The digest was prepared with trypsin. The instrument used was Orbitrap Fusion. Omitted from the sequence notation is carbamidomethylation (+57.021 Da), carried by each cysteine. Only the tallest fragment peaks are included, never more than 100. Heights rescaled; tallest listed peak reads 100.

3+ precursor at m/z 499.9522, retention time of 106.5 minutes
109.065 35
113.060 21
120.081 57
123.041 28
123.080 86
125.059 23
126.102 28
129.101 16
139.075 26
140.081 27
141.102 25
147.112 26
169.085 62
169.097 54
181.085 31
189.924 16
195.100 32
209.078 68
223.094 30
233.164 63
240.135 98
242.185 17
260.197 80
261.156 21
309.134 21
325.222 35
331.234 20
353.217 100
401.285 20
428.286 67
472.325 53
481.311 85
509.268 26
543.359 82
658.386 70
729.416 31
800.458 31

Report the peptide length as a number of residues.
Residue count: 15.

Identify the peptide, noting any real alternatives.
FLPPATAAADAALLR
Confidence in the match: 99%

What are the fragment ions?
{"401.285": "y3", "472.325": "y4", "543.359": "y5", "658.386": "y6", "729.416": "y7", "800.458": "y8", "261.156": "b2", "233.164": "a2", "509.268": "int(PPATAA)", "120.081": "F immonium"}

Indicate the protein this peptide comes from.
Glutathione synthetase (CHLRE_17g708800v5, A0A2K3CPI0), residues 334 to 348.

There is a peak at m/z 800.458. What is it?
The peak at m/z 800.458 comes from y8, that is, the last 8 residues (AADAALLR), charge 1+.